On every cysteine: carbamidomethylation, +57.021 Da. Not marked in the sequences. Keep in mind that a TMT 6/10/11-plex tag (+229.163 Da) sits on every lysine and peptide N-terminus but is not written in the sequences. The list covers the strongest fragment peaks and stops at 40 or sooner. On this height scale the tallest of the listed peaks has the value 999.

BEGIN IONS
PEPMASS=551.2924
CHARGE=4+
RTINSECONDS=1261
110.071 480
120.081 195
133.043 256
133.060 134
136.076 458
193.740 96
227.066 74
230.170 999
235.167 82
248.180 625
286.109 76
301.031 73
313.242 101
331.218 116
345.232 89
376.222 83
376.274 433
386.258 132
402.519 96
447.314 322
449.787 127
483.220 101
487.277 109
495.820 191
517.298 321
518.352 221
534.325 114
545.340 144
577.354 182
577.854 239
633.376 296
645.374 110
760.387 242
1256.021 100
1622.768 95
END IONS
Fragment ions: 376.274 -> y1, 447.314 -> y2, 518.352 -> y3, 633.376 -> y4, 495.820 -> y5++, 577.354 -> y6++, 331.218 -> b1, 517.298 -> b2, 760.387 -> b4, 133.043 -> imm C(cam), 136.076 -> imm Y, 230.170 -> intact tag, 577.854 -> y6++ M+1
Peptide: TWQDCEYKDAAK - near certain, 99%
Formula: C89[13C]12H155N20[15N]3O29S; Theoretical neutral mass: 2201.1395 Da; Precursor mass error: +0.4 ppm; Share of listed intensity explained: 57%; Backbone bonds with an ion: 9 of 11; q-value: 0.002; Protein match: Kininogen-1 (KNG1, P01042); Protein positions: 90-101; Neutral mass: 2201.140 Da; Order taken from the database: Q3-D4, C5-E6

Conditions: The material is from Homo sapiens. Experimental condition: material: vitreous humor. The proteins had been digested by trypsin. Fragmentation by HCD; spectra measured on Orbitrap Exploris 480.